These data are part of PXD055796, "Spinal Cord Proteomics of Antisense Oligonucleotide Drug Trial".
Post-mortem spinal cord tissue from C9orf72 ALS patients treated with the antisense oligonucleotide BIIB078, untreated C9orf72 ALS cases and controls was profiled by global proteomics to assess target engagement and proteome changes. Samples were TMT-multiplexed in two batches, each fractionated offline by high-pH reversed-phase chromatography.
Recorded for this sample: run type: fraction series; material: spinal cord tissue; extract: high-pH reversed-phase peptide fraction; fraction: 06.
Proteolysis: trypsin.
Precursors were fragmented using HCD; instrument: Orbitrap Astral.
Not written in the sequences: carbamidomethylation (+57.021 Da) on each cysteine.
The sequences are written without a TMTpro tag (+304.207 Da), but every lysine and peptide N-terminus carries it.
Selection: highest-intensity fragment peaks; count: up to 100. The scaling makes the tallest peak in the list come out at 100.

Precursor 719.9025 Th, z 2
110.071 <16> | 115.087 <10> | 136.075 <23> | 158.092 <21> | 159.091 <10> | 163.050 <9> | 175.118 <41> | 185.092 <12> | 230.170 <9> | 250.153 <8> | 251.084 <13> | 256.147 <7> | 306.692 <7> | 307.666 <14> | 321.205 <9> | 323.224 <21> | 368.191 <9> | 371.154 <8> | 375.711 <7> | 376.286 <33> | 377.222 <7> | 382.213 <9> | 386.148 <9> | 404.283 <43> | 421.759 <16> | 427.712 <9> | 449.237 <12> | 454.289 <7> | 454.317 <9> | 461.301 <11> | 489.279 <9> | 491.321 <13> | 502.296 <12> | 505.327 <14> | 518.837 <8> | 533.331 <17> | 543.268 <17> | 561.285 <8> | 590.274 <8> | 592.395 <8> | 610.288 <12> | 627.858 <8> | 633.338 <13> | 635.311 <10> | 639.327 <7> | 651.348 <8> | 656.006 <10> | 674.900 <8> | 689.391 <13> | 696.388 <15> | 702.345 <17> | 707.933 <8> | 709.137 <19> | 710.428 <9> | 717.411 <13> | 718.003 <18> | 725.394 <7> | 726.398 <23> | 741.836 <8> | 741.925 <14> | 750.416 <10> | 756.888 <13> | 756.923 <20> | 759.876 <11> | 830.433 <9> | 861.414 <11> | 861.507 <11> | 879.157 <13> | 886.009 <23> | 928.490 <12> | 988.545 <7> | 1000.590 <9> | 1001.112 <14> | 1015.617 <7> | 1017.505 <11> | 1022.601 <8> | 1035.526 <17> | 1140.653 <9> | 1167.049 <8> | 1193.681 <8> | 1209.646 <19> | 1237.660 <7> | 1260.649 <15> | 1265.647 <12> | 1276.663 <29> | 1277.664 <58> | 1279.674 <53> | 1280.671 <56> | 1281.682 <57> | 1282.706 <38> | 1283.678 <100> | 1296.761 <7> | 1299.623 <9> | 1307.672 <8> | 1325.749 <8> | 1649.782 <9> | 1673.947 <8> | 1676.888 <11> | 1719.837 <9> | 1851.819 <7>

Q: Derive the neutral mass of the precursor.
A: 1437.790 Da, calculated as (m/z − 1.00728) × 2.

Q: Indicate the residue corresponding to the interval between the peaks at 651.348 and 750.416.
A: For a gap of 99.068, the match is valine (V), with residue mass 99.068.

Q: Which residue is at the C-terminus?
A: R = arginine.

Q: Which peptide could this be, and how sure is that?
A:
1. VSCVLSSNLR - confident

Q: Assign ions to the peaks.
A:
* 175.118 = y1
* 489.279 = y4
* 689.391 = y6
* 1035.526 = y9
* 404.283 = b1
* 491.321 = b2
* 651.348 = b3
* 750.416 = b4
* 158.092 = y1-17
* 1017.505 = y9-18
* 633.338 = b3-18
* 376.286 = a1

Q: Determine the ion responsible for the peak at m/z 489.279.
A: The peak at m/z 489.279 comes from y4, that is, the last 4 residues (SNLR), charge 1+.

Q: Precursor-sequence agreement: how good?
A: That is an error of -2.1 ppm, since the calculated m/z is 719.9040.

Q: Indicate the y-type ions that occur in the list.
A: y1, y4, y6 and y9.

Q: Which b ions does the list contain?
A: b1, b2, b3 and b4.